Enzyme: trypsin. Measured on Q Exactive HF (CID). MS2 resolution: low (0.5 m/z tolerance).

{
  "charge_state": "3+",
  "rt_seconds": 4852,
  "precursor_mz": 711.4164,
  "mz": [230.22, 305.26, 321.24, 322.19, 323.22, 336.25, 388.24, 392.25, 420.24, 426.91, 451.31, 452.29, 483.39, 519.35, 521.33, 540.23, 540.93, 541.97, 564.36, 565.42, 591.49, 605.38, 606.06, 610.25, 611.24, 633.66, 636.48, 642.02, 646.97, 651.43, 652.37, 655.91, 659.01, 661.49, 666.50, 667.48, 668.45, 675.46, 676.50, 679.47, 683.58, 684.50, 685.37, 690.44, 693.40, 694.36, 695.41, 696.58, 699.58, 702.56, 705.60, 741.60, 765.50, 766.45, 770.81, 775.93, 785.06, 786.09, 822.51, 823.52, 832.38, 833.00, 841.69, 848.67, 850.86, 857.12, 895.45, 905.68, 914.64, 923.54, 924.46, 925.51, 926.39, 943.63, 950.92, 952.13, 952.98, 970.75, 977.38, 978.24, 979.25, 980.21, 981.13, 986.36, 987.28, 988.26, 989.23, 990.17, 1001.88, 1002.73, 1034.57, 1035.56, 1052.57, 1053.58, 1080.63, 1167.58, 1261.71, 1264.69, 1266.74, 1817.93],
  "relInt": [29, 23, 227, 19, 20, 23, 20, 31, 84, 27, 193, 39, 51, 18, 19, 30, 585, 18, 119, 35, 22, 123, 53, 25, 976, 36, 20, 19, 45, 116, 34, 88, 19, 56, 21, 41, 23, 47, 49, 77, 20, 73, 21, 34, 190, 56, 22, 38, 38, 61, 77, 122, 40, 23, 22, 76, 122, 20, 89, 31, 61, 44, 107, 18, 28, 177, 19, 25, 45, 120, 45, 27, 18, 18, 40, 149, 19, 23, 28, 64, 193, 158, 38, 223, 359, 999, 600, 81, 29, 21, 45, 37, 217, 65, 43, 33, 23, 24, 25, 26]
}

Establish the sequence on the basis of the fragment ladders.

Neutral precursor mass: 2131.227 Da, from m/z 711.4164 at charge 3+.

In the y series, reading runs from the C-terminus and begins at water plus a proton (19.018):
y1 451.31: +432.29 = K(+304.21)
y2 564.36: +113.05 = L/I
y3 651.43: +87.07 = S
y4 765.50: +114.07 = N
y5 822.51: +57.01 = G
y6 923.54: +101.03 = T
y7 1052.57: +129.03 = E
y8 1167.58: +115.01 = D
Last y ion to whole peptide (MH+): 964.65 = a gap, not read here

b ladder (N-terminus first), start = proton (1.007):
b1 420.24: +419.23 = D with the terminal +304.21
b ion 1080.63: +660.39 = a gap, not read here

Given the precursor mass, the b ion at 420.24 and the y ion at 1167.58 break bonds that are 545.42 apart: possibly K(+304.21) + L/I

Together the steps give [+304.2071]-D<gap 545.42>DETGNSLK[+304.2071], with each open stretch written as its mass. I and L are not distinguished.

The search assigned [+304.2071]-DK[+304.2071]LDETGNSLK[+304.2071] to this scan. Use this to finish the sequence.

545.42 Da is K[+304.2071]L, whose residues add up to 545.386.
Total: 2131.231 Da calculated, 2131.227 Da from the precursor.

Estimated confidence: 99%
Peak identities:
a1	392.25
b1	420.24
b2^2	426.91
y1	451.31
y1 M+1	452.29
b3^2	483.39
b4^2	540.93
y2	564.36
y2 M+1	565.42
b5^2	605.38
y3	651.43
y3 M+1	652.37
b6^2	655.91
b7^2	684.50
b8^2	741.60
y4	765.50
y4 M+1	766.45
b9-18^2	775.93
b9^2	785.06
y5	822.51
y5 M+1	823.52
b10^2	841.69
y10^2	857.12
y6	923.54
y6 M+1	924.46
y7-18	1034.57
y7	1052.57
y7 M+1	1053.58
b4	1080.63
y8	1167.58